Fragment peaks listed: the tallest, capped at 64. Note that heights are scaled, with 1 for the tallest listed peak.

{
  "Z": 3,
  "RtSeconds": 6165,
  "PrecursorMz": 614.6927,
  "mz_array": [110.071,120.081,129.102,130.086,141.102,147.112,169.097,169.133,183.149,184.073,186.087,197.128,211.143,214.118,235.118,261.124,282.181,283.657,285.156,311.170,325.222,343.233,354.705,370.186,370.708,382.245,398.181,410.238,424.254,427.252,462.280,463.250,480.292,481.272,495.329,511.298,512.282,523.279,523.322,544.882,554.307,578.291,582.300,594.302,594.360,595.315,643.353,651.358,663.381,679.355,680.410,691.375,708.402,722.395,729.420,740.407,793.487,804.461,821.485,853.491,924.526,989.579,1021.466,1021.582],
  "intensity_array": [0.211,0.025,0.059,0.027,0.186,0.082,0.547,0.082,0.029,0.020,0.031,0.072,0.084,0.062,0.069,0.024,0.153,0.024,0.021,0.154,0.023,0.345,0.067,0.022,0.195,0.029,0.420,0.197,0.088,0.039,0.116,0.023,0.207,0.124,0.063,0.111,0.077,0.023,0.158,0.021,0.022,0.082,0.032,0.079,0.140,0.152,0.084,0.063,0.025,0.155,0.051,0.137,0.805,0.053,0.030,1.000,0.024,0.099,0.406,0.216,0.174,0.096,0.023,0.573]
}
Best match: IPVNVANIPALPYHPVK
Estimated confidence: 0.95
Runners-up: nothing close
Mods: none; Chemical formula: C88H140N22O21; Calculated mass: 1841.0563 Da; Matched intensity: 93%; Protein: Plexin domain-containing protein 2 (PLXDC2, A0A2B4SIE9); Protein positions: 187-203; Organism: Stylophora pistillata
Annotation: y6 740.407; b7 708.402; y9 1021.582; int. PA 169.097; int. PYH 398.181; b8 821.485; y3 343.233; y7 853.491; imm H 110.071; y4 480.292; int. PVNV 410.238; y6 2+ 370.708; int. PA-CO 141.102; y8 924.526; b5 523.322; int. PALPYH 679.355; int. PVN 311.170; int. IPA 282.181; int. PVNVAN 595.315; b6 594.360; b7-NH3 691.375; int. PVNVA 481.272; y4-H2O 462.280; y9 2+ 511.298; b8-NH3 804.461; b10 989.579; b4 424.254; b2 211.143; y5 643.353; int. PV-CO 169.133; y1 147.112; int. PYHPV 594.302; int. PV 197.128; int. HP 235.118; a5 495.329; int. VN 214.118; y1-H2O 129.102; a7 680.410; y7 2+ 427.252; int. AN 186.087; a2 183.149; y1-NH3 130.086; int. PY 261.124; a8 793.487; y3-H2O 325.222; int. NVA 285.156

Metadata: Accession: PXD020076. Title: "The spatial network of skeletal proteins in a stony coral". The sample under study is from Stylophora pistillata. Sample details: material: skeleton (cleaned skeletal powder); treatment: BS3 cross-linking; extract: EDTA-soluble skeletal organic matrix. Enzyme: trypsin. Instrument of acquisition: Q Exactive HF.